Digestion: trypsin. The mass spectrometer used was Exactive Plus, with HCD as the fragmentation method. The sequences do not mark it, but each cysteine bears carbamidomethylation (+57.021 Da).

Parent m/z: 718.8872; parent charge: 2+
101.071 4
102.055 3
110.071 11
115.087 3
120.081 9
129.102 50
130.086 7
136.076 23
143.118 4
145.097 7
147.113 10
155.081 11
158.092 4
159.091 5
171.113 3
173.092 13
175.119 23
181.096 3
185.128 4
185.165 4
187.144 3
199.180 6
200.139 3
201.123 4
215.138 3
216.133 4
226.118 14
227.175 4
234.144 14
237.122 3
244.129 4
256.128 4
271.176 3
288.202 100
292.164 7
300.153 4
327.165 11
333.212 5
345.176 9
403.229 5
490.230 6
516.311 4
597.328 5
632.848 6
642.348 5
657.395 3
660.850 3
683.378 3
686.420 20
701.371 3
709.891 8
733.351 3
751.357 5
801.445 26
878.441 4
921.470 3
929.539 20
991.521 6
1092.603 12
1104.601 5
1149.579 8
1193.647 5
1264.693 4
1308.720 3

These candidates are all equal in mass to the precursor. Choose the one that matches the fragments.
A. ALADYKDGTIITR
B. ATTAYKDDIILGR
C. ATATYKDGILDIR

Option C.

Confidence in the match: fairly high, 90%
Peaks accounted for:
immonium Y	136.08
GI-28 internal	143.12
a2	145.10
b2-18	155.08
y1-17	158.09
GI internal	171.11
b2	173.09
y1	175.12
IL-28 internal	199.18
a3	216.13
b3-18	226.12
IL internal	227.18
b3	244.13
y2-17	271.18
y2	288.20
YK internal	292.16
b4-18	327.17
b4	345.18
y3	403.23
b5-18	490.23
y4	516.31
y10(2+)	597.33
y11(2+)	632.85
y6	686.42
precursor-18(2+)	709.89
b7-18	733.35
b7	751.36
y7	801.45
b9	921.47
y8	929.54
y9	1092.60
b11	1149.58
y10	1193.65
y11	1264.69